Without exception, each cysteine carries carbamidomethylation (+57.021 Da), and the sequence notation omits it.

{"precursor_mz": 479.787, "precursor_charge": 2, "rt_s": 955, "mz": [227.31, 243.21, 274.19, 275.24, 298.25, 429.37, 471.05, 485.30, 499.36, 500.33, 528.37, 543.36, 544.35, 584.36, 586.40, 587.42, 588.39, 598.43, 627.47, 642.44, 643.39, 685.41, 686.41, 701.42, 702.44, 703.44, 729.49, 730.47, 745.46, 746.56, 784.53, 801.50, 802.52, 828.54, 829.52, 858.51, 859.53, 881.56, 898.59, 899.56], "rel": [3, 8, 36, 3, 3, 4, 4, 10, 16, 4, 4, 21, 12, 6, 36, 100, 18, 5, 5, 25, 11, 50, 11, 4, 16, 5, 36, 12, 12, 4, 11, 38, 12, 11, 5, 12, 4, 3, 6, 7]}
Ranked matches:
1) EKLKAVDR, 0.99
Modified residues: none
Calculated monoisotopic mass: 957.5607 Da
Intensity explained: 46%
Backbone bonds with an ion: 6 of 7
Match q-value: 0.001
Protein match: Polyphosphoinositide phosphatase (FIG4, P42837)
Residues: 194-201
Taxon: Saccharomyces cerevisiae
Neutral mass: 957.559 Da
Stretches of unproven order: E1-K2
Peaks accounted for: 588.39 y5 | 701.42 y6 | 274.19 z2 | 685.41 z6 | 499.36 b4 | 784.53 b7 | 587.42 c5 | 801.50 c7 | 471.05 p-H2O^2+

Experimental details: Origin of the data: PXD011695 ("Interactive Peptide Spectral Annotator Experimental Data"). Species in the dataset: Saccharomyces cerevisiae and Mus musculus. Recorded for this sample: method: EThcD fragmentation. Digestion enzyme: trypsin. The spectra were recorded with EThcD fragmentation. Fragment m/z values are accurate only to about 0.5.